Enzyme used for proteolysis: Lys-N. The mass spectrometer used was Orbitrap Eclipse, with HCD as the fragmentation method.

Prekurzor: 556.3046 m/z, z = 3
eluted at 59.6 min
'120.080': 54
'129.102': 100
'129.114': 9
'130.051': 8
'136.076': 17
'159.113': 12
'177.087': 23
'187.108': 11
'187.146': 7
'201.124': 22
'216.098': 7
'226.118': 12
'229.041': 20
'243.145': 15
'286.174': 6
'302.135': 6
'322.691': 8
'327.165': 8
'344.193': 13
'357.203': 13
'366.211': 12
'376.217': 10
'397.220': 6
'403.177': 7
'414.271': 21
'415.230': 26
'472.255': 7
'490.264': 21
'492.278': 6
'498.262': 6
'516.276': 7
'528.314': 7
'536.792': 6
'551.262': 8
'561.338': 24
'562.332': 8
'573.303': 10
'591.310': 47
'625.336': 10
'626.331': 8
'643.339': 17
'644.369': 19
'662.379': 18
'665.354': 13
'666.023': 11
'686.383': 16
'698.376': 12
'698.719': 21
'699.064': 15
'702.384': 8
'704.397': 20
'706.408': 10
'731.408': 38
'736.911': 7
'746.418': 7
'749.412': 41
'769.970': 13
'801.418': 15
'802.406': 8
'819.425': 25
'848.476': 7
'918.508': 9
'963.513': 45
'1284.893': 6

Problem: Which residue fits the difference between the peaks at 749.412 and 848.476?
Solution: The two peaks differ by 99.064; this matches valine (V), residue mass 99.068.

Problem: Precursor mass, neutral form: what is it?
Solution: Take the m/z, subtract 1.00728, multiply what remains by 3, and you get 1665.892 Da.

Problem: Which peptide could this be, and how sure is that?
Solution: KTLAFTSVDLTNKATG
ID confidence: 0.99

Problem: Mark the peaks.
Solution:
y2 177.087
y4 376.217
y5 490.264
y6 591.310
y7 704.397
y8 819.425
b4 414.271
b5 561.338
b6 662.379
b7 749.412
b8 848.476
b9 963.513
y5-H2O 472.255
y6-H2O 573.303
y7-H2O 686.383
y7-NH3 2+ 344.193
y8-H2O 801.418
y8-NH3 802.406
b6-H2O 644.369
b6-H2O 2+ 322.691
b7-H2O 731.408
b7-H2O 2+ 366.211
b14-H2O 2+ 736.911
int SV-CO 159.113
int SV 187.108
int TN 216.098
int NK 243.145
int TLA 286.174
int SVD 302.135
int TNKA 415.230
imm(F) 120.080

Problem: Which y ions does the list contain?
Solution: y2, y4, y5, y6, y7 and y8.